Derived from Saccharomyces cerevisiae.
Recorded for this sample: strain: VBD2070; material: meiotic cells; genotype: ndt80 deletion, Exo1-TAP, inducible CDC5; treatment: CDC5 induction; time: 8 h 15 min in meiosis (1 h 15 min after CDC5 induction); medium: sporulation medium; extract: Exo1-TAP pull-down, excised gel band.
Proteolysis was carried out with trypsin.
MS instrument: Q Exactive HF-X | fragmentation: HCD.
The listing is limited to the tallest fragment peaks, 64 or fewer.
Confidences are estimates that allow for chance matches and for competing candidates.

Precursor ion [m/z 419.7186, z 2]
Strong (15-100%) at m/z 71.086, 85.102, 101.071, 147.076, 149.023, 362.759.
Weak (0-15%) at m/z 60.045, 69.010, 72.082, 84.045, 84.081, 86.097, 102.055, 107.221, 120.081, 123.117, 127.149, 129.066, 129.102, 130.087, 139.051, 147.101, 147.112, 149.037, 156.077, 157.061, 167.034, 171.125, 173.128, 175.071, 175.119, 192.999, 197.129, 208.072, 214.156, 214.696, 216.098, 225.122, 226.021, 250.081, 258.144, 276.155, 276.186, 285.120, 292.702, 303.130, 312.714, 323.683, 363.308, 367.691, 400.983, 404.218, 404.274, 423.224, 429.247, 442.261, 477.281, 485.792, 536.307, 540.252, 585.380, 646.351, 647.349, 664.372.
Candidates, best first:
1) SSQIFEK (confidence 98%)
Mods: none
Calculated monoisotopic mass: 837.4232 Da
Precursor mass error: -0.7 ppm
Share of listed intensity explained: 29%
Backbone bonds with an ion: 5 of 6
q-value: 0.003
Species: Saccharomyces cerevisiae
Measured neutral mass: 837.423 Da
Residues whose order the peaks leave open: none
Fragment ions: 147.112 is y1, 276.155 is y2, 423.224 is y3, 536.307 is y4, 664.372 is y5, 175.071 is b2, 303.130 is b3, 129.102 is y1-18, 130.087 is y1-17, 258.144 is y2-18, 646.351 is y5-18, 323.683 is y5-18(2+), 367.691 is y6-17(2+), 157.061 is b2-18, 285.120 is b3-18, 60.045 is a1, 147.076 is a2, 84.045 is imm(E-18), 84.081 is imm(K-17), 86.097 is imm(L/I), 101.071 is imm(Q), 102.055 is imm(E), 120.081 is imm(F)